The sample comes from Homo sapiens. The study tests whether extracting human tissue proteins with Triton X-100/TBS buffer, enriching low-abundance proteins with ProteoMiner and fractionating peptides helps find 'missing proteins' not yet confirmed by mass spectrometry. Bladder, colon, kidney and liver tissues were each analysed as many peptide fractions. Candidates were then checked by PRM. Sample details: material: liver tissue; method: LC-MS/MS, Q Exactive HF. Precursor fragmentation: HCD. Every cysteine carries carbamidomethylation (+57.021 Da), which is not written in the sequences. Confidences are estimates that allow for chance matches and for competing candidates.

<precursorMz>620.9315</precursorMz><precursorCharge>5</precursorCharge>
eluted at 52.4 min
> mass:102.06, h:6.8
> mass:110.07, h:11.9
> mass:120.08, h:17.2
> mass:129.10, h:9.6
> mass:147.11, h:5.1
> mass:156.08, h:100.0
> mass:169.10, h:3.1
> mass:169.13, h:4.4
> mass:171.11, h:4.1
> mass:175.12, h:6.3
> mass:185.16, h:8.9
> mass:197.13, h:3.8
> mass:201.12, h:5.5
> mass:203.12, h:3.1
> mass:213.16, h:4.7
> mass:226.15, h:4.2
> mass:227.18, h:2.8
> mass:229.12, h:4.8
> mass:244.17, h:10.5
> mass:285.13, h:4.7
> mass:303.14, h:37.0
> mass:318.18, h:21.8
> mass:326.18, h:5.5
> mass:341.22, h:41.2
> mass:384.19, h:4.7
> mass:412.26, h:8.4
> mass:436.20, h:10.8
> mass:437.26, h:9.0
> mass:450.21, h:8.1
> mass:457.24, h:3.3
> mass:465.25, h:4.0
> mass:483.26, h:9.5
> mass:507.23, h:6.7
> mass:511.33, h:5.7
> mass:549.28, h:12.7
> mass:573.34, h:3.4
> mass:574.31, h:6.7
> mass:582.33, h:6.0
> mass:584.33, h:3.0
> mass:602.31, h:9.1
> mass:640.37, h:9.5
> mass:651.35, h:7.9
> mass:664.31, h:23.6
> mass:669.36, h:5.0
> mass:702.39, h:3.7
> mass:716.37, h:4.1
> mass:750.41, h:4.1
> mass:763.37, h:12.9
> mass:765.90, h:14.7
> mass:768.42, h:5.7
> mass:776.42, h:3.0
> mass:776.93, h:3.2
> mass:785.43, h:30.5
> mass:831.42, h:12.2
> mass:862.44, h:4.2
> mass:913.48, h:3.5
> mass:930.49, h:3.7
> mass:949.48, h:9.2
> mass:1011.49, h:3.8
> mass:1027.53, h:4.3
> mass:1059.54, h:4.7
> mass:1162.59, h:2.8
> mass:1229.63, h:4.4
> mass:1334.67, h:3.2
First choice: [Acetyl]-IPELNGKLTGMAFRVPTANVSVVDLTCR, probability 0.90
Elemental formula: C135H226N38O41S2 | Backbone bonds with an ion: 11 of 27 | Source protein: Glyceraldehyde-3-phosphate dehydrogenase (GAPDH, P04406) | Location: 221-248 | Measured neutral mass: 3099.621 Da | Stretches of unproven order: I1-R14, T17-A18, N19-V20, T26-C27
Ion assignments:
- y1, 175.12
- y3, 436.20
- y4, 549.28
- y5, 664.31
- y6, 763.37
- y7, 862.44
- y8, 949.48
- y10, 1162.59
- y12, 1334.67
- y13++, 716.37
- y14++, 765.90
- b14-H2O++, 776.93
- internal PTAN, 384.19
- internal PTANV, 483.26
- imm E, 102.06
- imm F, 120.08